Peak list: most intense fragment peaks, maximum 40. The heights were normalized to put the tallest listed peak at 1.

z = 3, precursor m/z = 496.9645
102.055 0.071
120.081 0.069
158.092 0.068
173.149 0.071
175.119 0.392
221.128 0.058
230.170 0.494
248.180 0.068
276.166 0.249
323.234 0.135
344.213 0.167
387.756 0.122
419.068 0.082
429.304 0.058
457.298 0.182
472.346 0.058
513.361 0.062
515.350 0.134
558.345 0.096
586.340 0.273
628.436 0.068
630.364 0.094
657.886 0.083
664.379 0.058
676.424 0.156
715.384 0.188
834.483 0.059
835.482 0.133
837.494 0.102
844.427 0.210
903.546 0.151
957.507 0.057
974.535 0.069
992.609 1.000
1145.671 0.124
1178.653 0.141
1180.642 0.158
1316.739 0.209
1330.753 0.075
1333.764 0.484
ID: [TMT6plex]-NLEEEIK[TMT6plex]R (99%)
Theoretical neutral mass: 1487.8713 Da | Error: +0.2 ppm | Explained intensity: 47% | Protein match: Ataxin 3 (TRIP11, A0A8C0SU42) | Protein positions: 999-1006 | Protein's organism: Canis lupus | Neutral mass: 1487.872 Da
Explained peaks:
immonium E	102.055
y1-17	158.092
y1	175.119
intact tag	230.170
y3^2	323.234
b1	344.213
y4^2	387.756
a2	429.304
b2	457.298
y2-17	515.350
a3	558.345
b3	586.340
y3-17	628.436
b7^2	657.886
b4	715.384
b5	844.427
y5	903.546
b6	957.507
y7	1145.671

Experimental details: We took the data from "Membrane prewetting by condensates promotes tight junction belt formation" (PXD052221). Source species: Canis lupus familiaris. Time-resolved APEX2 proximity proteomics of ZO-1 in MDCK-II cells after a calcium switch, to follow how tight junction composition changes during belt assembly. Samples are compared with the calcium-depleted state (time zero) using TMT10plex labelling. APEX2 biotin-phenol labelling, SP3 digestion with trypsin, TMT10plex labelling, high-pH fractionation into 6 fractions, nanoLC on Orbitrap Fusion Lumos, data-dependent acquisition. Experimental condition: strain: MDCK-II. The sample was digested using trypsin. For these measurements the instrument was Orbitrap Fusion Lumos.